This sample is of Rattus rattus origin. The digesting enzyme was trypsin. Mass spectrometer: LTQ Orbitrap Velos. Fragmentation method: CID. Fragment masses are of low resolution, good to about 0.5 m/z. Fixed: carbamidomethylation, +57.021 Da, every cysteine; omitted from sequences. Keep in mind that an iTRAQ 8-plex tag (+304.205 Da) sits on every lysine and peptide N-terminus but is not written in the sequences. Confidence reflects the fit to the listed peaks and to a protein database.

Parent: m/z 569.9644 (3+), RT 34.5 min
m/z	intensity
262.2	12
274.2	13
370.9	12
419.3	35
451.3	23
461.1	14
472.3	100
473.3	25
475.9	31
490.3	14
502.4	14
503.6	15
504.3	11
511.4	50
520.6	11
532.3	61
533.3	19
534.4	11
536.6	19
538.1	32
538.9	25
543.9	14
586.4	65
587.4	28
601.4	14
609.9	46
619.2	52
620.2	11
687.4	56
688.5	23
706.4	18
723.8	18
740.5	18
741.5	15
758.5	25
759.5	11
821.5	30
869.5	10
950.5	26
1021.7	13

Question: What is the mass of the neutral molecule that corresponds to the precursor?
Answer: Applying (m/z − 1.00728) × 3 yields 1706.871 Da.

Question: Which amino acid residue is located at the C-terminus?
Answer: R (arginine).

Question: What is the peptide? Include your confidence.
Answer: NLSSDEATNPISR
Estimated probability: 0.99

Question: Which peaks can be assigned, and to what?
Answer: 262.2 = y2, 472.3 = y4, 586.4 = y5, 687.4 = y6, 758.5 = y7, 419.3 = b1, 532.3 = b2, 706.4 = b4, 821.5 = b5, 950.5 = b6, 475.9 = b6^2, 1021.7 = b7, 511.4 = b7^2, 619.2 = b9^2, 723.8 = b11^2, 740.5 = y7-H2O, 370.9 = y7-H2O^2, 869.5 = y8-H2O, 601.4 = b3-H2O, 609.9 = b9-H2O^2, 504.3 = a2, 473.3 = y4+i, 533.3 = b2+i, 587.4 = y5+i, 688.5 = y6+i, 759.5 = y7+i